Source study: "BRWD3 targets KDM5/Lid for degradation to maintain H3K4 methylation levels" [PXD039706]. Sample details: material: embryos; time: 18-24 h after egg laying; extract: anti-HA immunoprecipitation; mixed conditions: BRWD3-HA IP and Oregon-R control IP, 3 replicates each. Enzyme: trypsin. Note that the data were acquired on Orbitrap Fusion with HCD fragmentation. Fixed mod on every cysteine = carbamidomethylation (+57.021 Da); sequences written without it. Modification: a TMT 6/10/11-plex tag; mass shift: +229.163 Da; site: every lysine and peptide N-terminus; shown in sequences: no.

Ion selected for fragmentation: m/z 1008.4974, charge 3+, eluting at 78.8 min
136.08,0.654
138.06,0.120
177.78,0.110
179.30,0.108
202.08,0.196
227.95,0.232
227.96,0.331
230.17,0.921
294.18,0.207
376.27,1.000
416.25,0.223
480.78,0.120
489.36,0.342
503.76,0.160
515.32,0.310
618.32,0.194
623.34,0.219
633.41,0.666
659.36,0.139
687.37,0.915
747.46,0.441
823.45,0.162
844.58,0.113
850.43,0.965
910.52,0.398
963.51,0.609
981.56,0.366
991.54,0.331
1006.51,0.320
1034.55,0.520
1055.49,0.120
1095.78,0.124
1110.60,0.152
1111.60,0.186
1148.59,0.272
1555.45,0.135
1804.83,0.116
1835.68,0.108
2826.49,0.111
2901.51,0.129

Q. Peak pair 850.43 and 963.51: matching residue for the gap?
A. The gap amounts to 113.08; the matching residue is leucine or isoleucine (L/I) at residue mass 113.08.

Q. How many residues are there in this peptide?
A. Length: 23 residues.

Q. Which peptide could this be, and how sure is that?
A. WVGDYLANSQENSGYEAYNGSIK
P(correct): 99%

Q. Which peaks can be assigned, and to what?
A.
* 136.08 = Y immonium
* 202.08 = internal NS
* 230.17 = intact tag
* 376.27 = y1
* 416.25 = b1
* 489.36 = y2
* 515.32 = b2
* 633.41 = y4
* 687.37 = b4
* 747.46 = y5
* 850.43 = b5
* 910.52 = y6
* 963.51 = b6
* 981.56 = y7
* 1034.55 = b7
* 1110.60 = y8
* 1111.60 = y8 13C
* 1148.59 = b8

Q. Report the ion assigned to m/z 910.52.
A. At m/z 910.52: y6, corresponding to the last 6 residues (YNGSIK), charge 1+.

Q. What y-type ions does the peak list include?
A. y1, y2, y4, y5, y6, y7 and y8.

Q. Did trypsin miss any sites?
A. The peptide contains none.